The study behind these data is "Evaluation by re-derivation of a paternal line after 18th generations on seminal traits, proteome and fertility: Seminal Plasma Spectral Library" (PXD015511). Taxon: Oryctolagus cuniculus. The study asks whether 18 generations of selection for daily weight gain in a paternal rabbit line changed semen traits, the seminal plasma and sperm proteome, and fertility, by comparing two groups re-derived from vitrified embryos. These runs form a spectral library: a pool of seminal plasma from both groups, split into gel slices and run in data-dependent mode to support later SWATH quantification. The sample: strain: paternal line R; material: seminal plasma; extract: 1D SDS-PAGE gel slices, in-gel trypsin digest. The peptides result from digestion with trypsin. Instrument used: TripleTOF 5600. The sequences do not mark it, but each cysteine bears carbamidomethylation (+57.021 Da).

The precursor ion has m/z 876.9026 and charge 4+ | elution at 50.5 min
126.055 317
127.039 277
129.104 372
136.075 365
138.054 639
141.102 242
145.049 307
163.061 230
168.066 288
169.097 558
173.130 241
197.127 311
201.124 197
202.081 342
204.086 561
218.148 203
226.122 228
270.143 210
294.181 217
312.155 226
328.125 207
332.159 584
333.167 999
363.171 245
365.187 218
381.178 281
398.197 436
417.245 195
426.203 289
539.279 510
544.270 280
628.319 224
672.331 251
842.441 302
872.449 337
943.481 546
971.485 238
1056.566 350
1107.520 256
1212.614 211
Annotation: nothing assigned
Interpretation: unknown
Observed mass: 3503.581 Da